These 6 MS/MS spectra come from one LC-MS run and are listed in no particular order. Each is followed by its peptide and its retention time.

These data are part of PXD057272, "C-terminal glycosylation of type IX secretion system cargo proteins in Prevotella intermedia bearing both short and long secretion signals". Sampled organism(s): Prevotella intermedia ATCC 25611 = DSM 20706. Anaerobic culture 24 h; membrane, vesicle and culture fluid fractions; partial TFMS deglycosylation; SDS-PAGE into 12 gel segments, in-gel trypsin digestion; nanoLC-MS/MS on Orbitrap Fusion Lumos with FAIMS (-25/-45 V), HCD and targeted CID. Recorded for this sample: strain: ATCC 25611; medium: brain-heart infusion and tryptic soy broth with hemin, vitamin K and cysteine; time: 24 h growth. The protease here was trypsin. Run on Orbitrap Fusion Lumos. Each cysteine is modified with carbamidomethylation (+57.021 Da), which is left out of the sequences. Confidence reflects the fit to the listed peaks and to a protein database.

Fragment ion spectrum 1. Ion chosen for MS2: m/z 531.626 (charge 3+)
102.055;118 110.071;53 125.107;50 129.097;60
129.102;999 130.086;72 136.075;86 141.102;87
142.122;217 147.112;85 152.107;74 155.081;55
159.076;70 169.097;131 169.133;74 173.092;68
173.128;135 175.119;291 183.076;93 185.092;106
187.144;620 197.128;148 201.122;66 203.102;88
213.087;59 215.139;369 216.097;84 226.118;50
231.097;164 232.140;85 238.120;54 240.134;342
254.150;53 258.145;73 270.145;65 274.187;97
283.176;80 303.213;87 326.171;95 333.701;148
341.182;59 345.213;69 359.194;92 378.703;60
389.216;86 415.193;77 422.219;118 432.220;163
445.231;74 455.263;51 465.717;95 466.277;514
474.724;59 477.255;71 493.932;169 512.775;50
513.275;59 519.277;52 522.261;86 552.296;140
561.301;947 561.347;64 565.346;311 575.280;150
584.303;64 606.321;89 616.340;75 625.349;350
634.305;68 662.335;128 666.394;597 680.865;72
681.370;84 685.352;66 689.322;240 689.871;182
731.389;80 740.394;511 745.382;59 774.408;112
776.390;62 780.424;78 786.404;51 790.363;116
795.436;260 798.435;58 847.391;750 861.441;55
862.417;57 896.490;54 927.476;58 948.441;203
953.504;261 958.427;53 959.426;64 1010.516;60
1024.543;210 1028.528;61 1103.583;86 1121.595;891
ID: ITEKPAGTETVYKR
Confidence: confident, 99%
Competing matches: none in contention
Fragment matches:
561.30,y10²⁺
1121.60,y10
187.14,a2
666.39,y5
466.28,y3
740.39,y13²⁺
215.14,b2
625.35,y11²⁺
240.13,internal EK-H2O
565.35,y4
175.12,y1
953.50,y8
795.44,y6
1024.54,y9
689.87,y12²⁺
493.93,y13³⁺
231.10,internal TE
197.13,b2-H2O
333.70,y5²⁺
173.13,internal TV-CO
169.10,internal PA
102.06,imm(E)
326.17,b3-H2O
359.19,internal TEK
203.10,internal TE-CO
303.21,y2
141.10,internal PA-CO
389.22,y6-H2O²⁺
136.08,imm(Y)
1103.58,y10-H2O
681.37,y12-H2O²⁺+i
283.18,y4²⁺
731.39,y13-H2O²⁺
780.42,b8-H2O
616.34,y11-H2O²⁺
258.15,internal EK
680.87,y12-H2O²⁺
477.26,y8²⁺
159.08,internal GT
201.12,internal TV
1028.53,b10
1010.52,b10-H2O
341.18,internal TEK-H2O
513.28,y9²⁺+i
213.09,internal TE-H2O
798.44,b8
927.48,b9
896.49,y7
512.78,y9²⁺
226.12,internal PAG
Elution time: 21.4 minutes

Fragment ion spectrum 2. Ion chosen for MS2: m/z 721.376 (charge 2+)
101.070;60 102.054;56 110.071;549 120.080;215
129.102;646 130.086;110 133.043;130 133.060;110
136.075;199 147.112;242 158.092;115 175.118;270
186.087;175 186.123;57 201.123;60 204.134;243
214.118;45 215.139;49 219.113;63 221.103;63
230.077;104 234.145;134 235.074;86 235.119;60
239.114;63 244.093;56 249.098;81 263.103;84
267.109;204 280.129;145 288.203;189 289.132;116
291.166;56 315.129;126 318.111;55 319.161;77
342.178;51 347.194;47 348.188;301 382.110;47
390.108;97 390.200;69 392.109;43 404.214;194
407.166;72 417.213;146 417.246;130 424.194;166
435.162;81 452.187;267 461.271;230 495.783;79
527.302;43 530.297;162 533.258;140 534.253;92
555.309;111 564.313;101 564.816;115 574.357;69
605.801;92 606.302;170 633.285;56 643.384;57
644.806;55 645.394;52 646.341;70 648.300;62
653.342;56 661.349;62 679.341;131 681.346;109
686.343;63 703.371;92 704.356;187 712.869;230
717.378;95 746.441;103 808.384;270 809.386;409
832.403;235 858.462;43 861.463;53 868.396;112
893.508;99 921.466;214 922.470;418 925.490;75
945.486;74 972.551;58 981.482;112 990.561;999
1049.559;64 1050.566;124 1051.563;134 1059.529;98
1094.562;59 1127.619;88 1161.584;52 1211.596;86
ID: NAQ[Deamidated]HPFTAIIGGSK
Confidence: fairly confident, 85%
Competing matches: N[Deamidated]AQHPFTAIIGGSK, doubtful, 10%
These differ only in where the modification sits.
Fragment matches for the first candidate:
990.56,y10
129.10,y1-H2O
110.07,imm(H)
348.19,y4
452.19,b4
147.11,y1
461.27,y5
120.08,imm(F)
186.09,b2
424.19,a4
530.30,internal PFTAI
417.21,internal PFTA
234.15,y2
315.13,b3
564.82,y11²⁺+i
158.09,a2
981.48,b9
868.40,b8
555.31,y11-H2O²⁺
130.09,y1-NH3
746.44,y8
564.31,y11²⁺
893.51,y9
1127.62,y11
435.16,b4-NH3
495.78,y10²⁺
574.36,y6
1094.56,b10
972.55,y10-H2O
643.38,internal PFTAII
291.17,y3
645.39,y7
Elution time: 32.3 minutes

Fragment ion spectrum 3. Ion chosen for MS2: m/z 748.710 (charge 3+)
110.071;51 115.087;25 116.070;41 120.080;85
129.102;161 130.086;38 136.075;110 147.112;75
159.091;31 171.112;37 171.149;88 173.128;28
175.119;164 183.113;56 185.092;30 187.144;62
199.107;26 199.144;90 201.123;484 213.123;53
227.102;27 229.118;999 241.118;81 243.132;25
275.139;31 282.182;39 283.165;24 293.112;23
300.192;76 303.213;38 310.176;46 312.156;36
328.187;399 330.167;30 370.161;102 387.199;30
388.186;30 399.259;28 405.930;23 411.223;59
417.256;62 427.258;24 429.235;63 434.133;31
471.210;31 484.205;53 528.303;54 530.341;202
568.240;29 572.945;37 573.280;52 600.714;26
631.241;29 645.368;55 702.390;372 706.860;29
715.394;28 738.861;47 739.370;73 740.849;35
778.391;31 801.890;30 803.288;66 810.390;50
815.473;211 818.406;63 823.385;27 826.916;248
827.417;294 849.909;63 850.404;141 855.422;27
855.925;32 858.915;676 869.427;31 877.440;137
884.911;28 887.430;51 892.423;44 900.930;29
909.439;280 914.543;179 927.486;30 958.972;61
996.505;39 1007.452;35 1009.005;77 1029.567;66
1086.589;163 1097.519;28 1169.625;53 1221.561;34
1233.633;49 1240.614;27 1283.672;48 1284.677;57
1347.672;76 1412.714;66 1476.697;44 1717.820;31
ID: VEVVTPE[Methyl]ENM[Oxidation]GDVIGDLNKR
Confidence: fairly confident, 85%
Competing matches: none in contention
Fragment matches:
229.12,b2
858.92,y15²⁺
201.12,a2
328.19,b3
702.39,y6
827.42,y15-CH4SO²⁺+i
909.44,y16²⁺
826.92,y15-CH4SO²⁺
815.47,y7
530.34,y4
914.54,y8
175.12,y1
1086.59,y10
850.40,y15-NH3²⁺
877.44,y16-CH4SO²⁺
370.16,internal PE[Methyl]E
199.14,internal VV
171.15,internal VV-CO
241.12,internal PE[Methyl]
300.19,a3
1347.67,y12
739.37,y13²⁺+i
1029.57,y9
1412.71,y13-CH4SO
429.24,internal EVVT
849.91,y15-H2O²⁺
417.26,y3
958.97,y17²⁺
1284.68,y12-CH4SO+i
645.37,y5
528.30,b5
213.12,internal PE[Methyl]-CO
484.21,internal PE[Methyl]EN
1169.63,y11-CH4SO
810.39,y14²⁺
1233.63,y11
1283.67,y12-CH4SO
738.86,y13²⁺
310.18,b3-H2O
303.21,y2
171.11,internal IG
471.21,internal TPE[Methyl]E
434.13,internal NM[Oxidation]GD
778.39,y14-CH4SO²⁺
631.24,internal PE[Methyl]ENM[Oxidation]
900.93,y16-NH3²⁺
706.86,y13-CH4SO²⁺
399.26,a4
199.11,internal TP
427.26,b4
Elution time: 38.4 minutes

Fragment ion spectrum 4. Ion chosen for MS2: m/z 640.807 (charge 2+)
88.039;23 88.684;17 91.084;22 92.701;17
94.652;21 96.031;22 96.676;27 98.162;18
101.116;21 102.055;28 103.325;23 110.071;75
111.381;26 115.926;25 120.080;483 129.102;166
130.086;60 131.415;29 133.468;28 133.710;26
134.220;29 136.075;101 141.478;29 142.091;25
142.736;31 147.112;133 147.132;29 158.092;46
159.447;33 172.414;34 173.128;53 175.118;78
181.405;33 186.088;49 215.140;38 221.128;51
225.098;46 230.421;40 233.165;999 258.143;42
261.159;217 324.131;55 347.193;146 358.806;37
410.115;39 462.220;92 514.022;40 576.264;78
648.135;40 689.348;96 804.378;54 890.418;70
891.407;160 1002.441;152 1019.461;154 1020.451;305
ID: FIESDLNN[Deamidated]AEK
Confidence: confident, 98%
Competing matches: none in contention
Fragment matches:
233.17,a2
120.08,imm(F)
1020.45,y9
261.16,b2
129.10,y1-H2O
891.41,y8
1002.44,y9-H2O
347.19,y3
147.11,y1
689.35,y6
462.22,y4
576.26,y5
130.09,y1-NH3
804.38,y7
258.14,y2-H2O
102.06,imm(E)
88.04,imm(D)
Elution time: 30.5 minutes

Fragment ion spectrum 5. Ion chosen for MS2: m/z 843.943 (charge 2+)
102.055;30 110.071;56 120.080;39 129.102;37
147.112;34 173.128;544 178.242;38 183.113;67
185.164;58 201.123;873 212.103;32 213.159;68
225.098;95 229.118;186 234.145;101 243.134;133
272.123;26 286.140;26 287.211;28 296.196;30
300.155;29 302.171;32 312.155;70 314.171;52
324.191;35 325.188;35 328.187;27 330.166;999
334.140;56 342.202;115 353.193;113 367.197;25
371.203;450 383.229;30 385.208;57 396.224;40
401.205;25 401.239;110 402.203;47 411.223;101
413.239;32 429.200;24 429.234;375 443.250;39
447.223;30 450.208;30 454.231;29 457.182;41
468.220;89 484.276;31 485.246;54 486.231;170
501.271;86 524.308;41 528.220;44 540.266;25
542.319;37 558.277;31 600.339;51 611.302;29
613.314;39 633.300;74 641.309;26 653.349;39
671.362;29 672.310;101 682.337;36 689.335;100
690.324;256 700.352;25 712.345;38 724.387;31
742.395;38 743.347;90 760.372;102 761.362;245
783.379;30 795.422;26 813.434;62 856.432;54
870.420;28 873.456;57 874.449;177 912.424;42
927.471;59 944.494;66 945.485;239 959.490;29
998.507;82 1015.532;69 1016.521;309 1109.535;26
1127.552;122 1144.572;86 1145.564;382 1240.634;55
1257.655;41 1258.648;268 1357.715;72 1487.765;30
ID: SLEVIEAALAGFN[Deamidated]HSK
Confidence: fairly confident, 90%
Competing matches: none in contention
Fragment matches:
330.17,b3
201.12,b2
173.13,a2
371.20,y3
1145.56,y11
429.23,b4
1016.52,y10
1258.65,y12
690.32,y6
761.36,y7
945.49,y9
229.12,internal EV
874.45,y8
486.23,y4
243.13,internal LE
1127.55,y11-H2O
342.20,internal LEV
353.19,y3-H2O
401.24,a4
411.22,b4-H2O
672.31,y6-H2O
234.15,y2
225.10,internal HS
743.35,y7-H2O
468.22,y4-H2O
998.51,y10-H2O
633.30,y5
1357.72,y13
312.16,b3-H2O
213.16,internal VI
183.11,b2-H2O
813.43,b8
927.47,y9-H2O
185.16,internal VI-CO
385.21,internal IEAA
110.07,imm(H)
1240.63,y12-H2O
856.43,y8-H2O
314.17,internal IEA
457.18,internal GFN[Deamidated]H
524.31,b5-H2O
120.08,imm(F)
653.35,b6-H2O
742.40,b7
542.32,b5
129.10,y1-H2O
324.19,internal LEV-H2O
147.11,y1
413.24,internal VIEA
302.17,a3
724.39,b7-H2O
102.06,imm(E)
671.36,b6
272.12,internal EAA
795.42,b8-H2O
Elution time: 49.3 minutes

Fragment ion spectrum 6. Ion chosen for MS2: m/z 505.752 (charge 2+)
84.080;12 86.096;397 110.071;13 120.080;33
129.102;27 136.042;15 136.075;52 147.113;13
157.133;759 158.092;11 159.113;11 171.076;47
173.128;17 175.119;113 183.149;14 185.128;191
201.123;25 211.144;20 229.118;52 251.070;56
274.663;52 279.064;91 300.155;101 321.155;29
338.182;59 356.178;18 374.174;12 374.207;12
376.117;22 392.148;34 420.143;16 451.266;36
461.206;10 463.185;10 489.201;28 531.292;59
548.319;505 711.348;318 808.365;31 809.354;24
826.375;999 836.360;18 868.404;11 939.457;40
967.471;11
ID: ALDM[Dioxidation]PLYR
Confidence: fairly confident, 90%
Competing matches: none in contention
Fragment matches:
826.38,y6
157.13,a2
548.32,y4
86.10,imm(L/I)
711.35,y5
185.13,b2
175.12,y1
300.16,b3
279.06,internal DM[Dioxidation]
338.18,y2
531.29,y4-NH3
251.07,internal DM[Dioxidation]-CO
274.66,y4²⁺
229.12,internal LD
136.08,imm(Y)
939.46,y7
451.27,y3
392.15,internal LDM[Dioxidation]
808.37,y6-H2O
321.16,y2-NH3
489.20,internal LDM[Dioxidation]P
201.12,internal LD-CO
809.35,y6-NH3
376.12,internal DM[Dioxidation]P
211.14,internal PL
356.18,y5²⁺
183.15,internal PL-CO
374.21,internal PLY
374.17,internal M[Dioxidation]PL
158.09,y1-NH3
463.19,b4
Elution time: 30.8 minutes